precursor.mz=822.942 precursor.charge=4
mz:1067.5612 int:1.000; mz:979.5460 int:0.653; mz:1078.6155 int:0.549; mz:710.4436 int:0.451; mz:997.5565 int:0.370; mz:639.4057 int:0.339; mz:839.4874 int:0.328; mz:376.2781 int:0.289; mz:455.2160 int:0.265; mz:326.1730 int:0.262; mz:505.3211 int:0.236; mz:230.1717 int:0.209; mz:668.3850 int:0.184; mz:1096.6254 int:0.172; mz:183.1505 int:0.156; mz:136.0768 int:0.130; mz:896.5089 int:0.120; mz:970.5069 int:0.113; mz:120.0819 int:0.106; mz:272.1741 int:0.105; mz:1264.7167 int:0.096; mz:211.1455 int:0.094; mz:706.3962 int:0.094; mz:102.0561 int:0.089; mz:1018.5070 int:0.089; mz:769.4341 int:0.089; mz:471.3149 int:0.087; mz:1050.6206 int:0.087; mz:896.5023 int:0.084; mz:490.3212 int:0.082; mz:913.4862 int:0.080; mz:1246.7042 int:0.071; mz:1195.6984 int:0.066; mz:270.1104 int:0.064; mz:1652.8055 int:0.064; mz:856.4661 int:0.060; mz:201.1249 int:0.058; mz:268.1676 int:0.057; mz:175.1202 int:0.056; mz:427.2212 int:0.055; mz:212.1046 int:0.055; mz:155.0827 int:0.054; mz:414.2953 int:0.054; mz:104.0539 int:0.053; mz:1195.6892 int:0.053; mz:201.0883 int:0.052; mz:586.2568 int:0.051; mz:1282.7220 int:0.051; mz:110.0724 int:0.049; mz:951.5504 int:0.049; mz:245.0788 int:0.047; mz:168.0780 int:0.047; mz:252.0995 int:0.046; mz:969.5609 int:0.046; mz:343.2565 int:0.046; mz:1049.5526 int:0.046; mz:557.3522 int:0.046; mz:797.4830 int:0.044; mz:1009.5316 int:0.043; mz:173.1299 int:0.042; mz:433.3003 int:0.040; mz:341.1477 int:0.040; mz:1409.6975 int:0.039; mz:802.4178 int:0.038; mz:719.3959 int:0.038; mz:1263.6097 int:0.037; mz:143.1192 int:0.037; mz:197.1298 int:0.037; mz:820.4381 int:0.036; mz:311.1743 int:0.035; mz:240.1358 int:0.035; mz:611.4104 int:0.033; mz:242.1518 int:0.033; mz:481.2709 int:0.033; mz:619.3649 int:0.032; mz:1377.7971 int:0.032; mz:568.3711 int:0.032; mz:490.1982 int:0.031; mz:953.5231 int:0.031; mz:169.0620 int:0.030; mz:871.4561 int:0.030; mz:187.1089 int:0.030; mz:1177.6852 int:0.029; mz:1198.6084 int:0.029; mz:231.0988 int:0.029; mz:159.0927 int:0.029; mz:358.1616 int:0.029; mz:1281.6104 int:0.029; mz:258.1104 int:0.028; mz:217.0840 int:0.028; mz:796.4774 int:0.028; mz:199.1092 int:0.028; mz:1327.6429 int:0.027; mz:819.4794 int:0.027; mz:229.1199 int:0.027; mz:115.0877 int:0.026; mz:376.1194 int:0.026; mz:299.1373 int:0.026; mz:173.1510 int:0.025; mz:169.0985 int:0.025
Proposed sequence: [+229.1629]-LAGPAAEGTVVSLAGLPLDQ[+0.9840]MPGGSTYEK[+229.1629] (confidence 0.95)
Mods: a TMT 6/10/11-plex tag on the N-terminus, deamidation on Q20 and a TMT 6/10/11-plex tag on K29 | Monoisotopic mass: 3287.7365 Da | Share of listed intensity explained: 78% | Bonds covered: 23 of 28 | Residues whose order the peaks leave open: L13-L16, P17-D19
Peaks accounted for:
- imm E, 102.0561
- imm M, 104.0539
- imm Y, 136.0768
- int. GP, 155.0827
- int. PA, 169.0985
- int. TV-CO, 173.1299
- int. LP-CO, 183.1505
- int. VS, 187.1089
- int. AE, 201.0883
- int. TV, 201.1249
- int. LP, 211.1455
- int. PGG, 212.1046
- int. DQ[+0.9840]-CO, 217.0840
- int. LD, 229.1199
- intact tag, 230.1717
- int. PAA, 240.1358
- int. LAG, 242.1518
- int. DQ[+0.9840], 245.0788
- int. AEG, 258.1104
- int. GLP, 268.1676
- int. PGGS, 299.1373
- int. PLD, 326.1730
- b1, 343.2565
- int. LDQ[+0.9840], 358.1616
- int. DQ[+0.9840]M, 376.1194
- y1, 376.2781
- b2, 414.2953
- int. PLDQ[+0.9840], 455.2160
- b3, 471.3149
- y2, 505.3211
- b4, 568.3711
- int. PLDQ[+0.9840]M, 586.2568
- a5, 611.4104
- b5, 639.4057
- y3, 668.3850
- b6, 710.4436
- y4, 769.4341
- b7, 839.4874
- y5, 856.4661
- b8, 896.5023
- y6, 913.4862
- a9, 969.5609
- y7, 970.5069
- b9-H2O, 979.5460
- b9, 997.5565
- y8-H2O, 1049.5526
- y8, 1067.5612
- b10-H2O, 1078.6155
- b10, 1096.6254
- b11-H2O, 1177.6852
- b11, 1195.6892
- y9, 1198.6084
- b12-H2O, 1264.7167
- b12, 1282.7220
- y10, 1327.6429
- b13-H2O, 1377.7971
- y13, 1652.8055

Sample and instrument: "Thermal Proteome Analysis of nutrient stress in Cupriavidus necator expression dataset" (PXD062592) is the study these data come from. This one is from Cupriavidus necator H16. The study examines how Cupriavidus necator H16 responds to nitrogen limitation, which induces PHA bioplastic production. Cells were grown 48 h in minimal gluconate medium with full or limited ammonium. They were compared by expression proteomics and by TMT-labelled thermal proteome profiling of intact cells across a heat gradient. Sample conditions: strain: H16; material: cells. The peptides come from proteins digested with trypsin. Spectra were acquired on Q Exactive. The software merged each recognised isotope cluster into one peak at charge 1.